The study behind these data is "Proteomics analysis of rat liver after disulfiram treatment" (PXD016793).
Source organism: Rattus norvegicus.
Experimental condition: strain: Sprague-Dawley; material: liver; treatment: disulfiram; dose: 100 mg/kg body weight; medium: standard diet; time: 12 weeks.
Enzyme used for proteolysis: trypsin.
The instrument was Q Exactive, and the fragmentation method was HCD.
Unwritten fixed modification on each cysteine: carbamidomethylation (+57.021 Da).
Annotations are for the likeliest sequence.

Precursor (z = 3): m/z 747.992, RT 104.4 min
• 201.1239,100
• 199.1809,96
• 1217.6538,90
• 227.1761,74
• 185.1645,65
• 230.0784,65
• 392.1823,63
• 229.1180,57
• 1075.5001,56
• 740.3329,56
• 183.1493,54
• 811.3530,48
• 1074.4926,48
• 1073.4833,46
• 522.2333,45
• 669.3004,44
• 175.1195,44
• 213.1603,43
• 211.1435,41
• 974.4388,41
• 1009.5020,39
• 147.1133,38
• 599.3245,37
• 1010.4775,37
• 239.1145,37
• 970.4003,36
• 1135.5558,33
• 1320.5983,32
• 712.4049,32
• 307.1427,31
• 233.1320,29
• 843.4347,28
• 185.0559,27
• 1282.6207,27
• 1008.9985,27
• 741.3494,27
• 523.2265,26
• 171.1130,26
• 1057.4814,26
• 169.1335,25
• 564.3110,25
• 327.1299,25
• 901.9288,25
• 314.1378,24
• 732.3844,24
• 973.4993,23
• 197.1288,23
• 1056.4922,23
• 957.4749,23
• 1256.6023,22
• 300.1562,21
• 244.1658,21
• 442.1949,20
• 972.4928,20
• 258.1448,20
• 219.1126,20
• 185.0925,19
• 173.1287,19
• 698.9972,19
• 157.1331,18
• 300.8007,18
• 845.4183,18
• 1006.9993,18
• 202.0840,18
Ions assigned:
* 147.11 = y1
* 307.14 = y2
* 522.23 = y4
* 669.30 = y5
* 740.33 = y6
* 974.44 = y8
* 229.12 = b2
* 392.18 = b3
* 523.23 = b4
* 1057.48 = y9-64
* 201.12 = a2
Top candidate: DLYMVQDQQM[Oxidation]YAAFSQCK
Posterior probability: 0.95
Chemical formula: C96H144N24O32S3
Theoretical neutral mass: 2240.9541 Da
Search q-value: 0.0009
Protein match: Dihydropyrimidinase (Dpys, Q63150)
Taxon: Rattus norvegicus